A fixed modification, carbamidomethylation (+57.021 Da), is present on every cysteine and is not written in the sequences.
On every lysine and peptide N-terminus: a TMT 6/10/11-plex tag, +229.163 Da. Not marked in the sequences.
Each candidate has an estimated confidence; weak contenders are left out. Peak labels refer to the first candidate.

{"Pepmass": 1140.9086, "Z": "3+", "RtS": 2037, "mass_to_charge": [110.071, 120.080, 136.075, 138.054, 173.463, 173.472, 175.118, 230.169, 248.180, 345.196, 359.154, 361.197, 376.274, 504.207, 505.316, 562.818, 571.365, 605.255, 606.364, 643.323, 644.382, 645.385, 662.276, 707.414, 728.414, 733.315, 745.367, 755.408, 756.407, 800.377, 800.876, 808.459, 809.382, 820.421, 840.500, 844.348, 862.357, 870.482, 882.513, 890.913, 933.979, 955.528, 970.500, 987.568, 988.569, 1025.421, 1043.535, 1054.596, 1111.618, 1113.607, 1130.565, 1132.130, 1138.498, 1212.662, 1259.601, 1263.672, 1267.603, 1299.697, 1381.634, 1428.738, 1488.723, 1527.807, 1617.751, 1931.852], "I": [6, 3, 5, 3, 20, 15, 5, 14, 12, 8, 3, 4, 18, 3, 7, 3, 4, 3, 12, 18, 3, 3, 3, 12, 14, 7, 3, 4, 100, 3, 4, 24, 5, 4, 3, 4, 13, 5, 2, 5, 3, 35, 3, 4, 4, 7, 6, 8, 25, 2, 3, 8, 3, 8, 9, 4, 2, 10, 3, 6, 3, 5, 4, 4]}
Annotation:
- 376.274: y1 +K
- 505.316: y2 +E
- 606.364: y3 +T
- 707.414: y4 +T
- 808.459: y5 +T
- 955.528: y6 +F
- 1054.596: y7 +V
- 1111.618: y8 +G
- 1212.662: y9 +T
- 1299.697: y10 +S
- 1428.738: y11 +E
- 1527.807: y12 +V
- 345.196: b1 +D
- 643.323: b4 +PSN
- 756.407: b5 +I
- 1043.535: b7 +PW(kyn)
- 1130.565: b8 +S
- 1259.601: b9 +E
- 1488.723: b12 +TGA
- 1617.751: b13 +E
- 755.408: y12-H2O²⁺
- 728.414: a5
- 359.154: int(ETGA)
- 504.207: int(PW(kyn)SE)
- 605.255: int(PW(kyn)SET)
- 662.276: int(PW(kyn)SETG)
- 120.080: immonium F
- 136.075: immonium Y
- 230.169: intact tag
Call: DPSNIPW(kyn)SETGAEYIVESTGVFTTTEK - strong
Molecular formula: C146[13C]8H236N32[15N]2O53
Protein match: Glyceraldehyde-3-phosphate dehydrogenase (CTHT_0004880, G0RXZ8)
Position in protein: 80-106
Species: Chaetomium thermophilum
Observed mass: 3419.704 Da

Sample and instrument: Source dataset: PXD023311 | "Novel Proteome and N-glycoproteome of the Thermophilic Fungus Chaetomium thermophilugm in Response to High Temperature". The biological material was derived from Thermochaetoides thermophila. Conditions of this sample: strain: CGMCC 3.17990; material: mycelium; medium: CCM medium; time: 3 days growth; temperature: 30, 50 and 55 °C mixed in one TMT set; fraction: 15. Protease: trypsin. Acquisition details: instrument Q Exactive Plus, fragmentation HCD.